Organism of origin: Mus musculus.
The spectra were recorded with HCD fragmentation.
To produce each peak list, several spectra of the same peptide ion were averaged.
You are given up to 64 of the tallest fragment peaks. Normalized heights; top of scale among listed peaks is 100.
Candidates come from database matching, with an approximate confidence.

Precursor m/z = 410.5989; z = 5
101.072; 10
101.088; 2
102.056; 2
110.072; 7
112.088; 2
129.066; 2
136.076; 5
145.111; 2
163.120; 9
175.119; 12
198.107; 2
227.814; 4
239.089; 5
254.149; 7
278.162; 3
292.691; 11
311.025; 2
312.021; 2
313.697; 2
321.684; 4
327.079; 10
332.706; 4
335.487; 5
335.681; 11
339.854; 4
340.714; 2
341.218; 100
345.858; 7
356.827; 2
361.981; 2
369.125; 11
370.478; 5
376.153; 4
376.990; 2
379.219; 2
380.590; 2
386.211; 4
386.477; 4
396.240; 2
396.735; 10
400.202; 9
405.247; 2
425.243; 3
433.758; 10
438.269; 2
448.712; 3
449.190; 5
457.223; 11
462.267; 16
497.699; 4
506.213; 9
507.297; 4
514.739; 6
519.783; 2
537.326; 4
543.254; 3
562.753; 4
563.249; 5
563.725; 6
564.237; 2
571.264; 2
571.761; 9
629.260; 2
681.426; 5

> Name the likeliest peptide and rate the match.
[iTRAQ4plex]-RHS[Phospho]YENDGGQPHK[iTRAQ4plex]R, probability 0.99

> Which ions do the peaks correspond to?
m/z 175.119: y1+
m/z 292.691: y3++
m/z 681.426: y4+
m/z 341.218: y4++
m/z 227.814: y4+++
m/z 405.247: y5++
m/z 433.758: y6++
m/z 462.267: y7++
m/z 519.783: y8++
m/z 438.269: b2+
m/z 449.190: b5++
m/z 506.213: b6++
m/z 563.725: b7++
m/z 376.153: b7+++
m/z 332.706: y4-NH3++
m/z 396.735: y5-NH3++
m/z 425.243: y6-NH3++
m/z 254.149: b3-H3PO4++
m/z 335.681: b4-H3PO4++
m/z 400.202: b5-H3PO4++
m/z 457.223: b6-H3PO4++
m/z 497.699: b6-NH3++
m/z 514.739: b7-H3PO4++
m/z 571.761: b9-H3PO4++
m/z 101.072: Q immonium
m/z 102.056: E immonium
m/z 110.072: H immonium
m/z 112.088: R-NH3 immonium
m/z 136.076: Y immonium
m/z 145.111: intact tag

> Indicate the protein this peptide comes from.
Nuclear cap-binding protein subunit 1 (Ncbp1, Q3UYV9), residues 5 to 18.